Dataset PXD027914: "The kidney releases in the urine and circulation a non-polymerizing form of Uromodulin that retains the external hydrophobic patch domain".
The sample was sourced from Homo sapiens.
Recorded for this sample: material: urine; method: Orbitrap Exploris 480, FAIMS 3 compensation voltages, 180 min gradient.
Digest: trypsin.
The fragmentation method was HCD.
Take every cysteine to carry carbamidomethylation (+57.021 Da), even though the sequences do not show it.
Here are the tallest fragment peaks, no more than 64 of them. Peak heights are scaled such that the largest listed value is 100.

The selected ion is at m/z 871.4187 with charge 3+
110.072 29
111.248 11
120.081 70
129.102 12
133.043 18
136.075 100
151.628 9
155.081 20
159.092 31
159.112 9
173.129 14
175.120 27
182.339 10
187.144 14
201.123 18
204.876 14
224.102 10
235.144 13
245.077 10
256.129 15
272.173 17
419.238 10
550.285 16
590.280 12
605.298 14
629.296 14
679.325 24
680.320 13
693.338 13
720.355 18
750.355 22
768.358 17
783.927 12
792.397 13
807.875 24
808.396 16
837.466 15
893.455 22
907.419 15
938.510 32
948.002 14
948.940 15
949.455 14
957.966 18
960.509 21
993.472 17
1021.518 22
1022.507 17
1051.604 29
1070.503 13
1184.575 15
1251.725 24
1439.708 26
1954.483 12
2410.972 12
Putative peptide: VYSSDVFDIFPGTYQTLEMFPR
ID confidence: strong
Next best: n/a
Formula: C122H174N26O36S; Calculated mass: 2611.2305 Da; Bond coverage: 10 of 21; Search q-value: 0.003; From protein: Ceruloplasmin (CP, P00450); Protein positions: 1010-1031; Organism: Homo sapiens; Neutral mass: 2611.234 Da
Matched peaks: imm(F) = 120.081, imm(Y) = 136.075, y_1 = 175.120, a_2 = 235.144, internal PGT = 256.129, y_2 = 272.173, y_3 = 419.238, y_4 = 550.285, y_5 = 679.325, y_12^2 = 720.355, y_6 = 792.397, y_7 = 893.455, y_8 = 1021.518, y_17-NH3^2 = 1022.507, y_9 = 1184.575, y_12 = 1439.708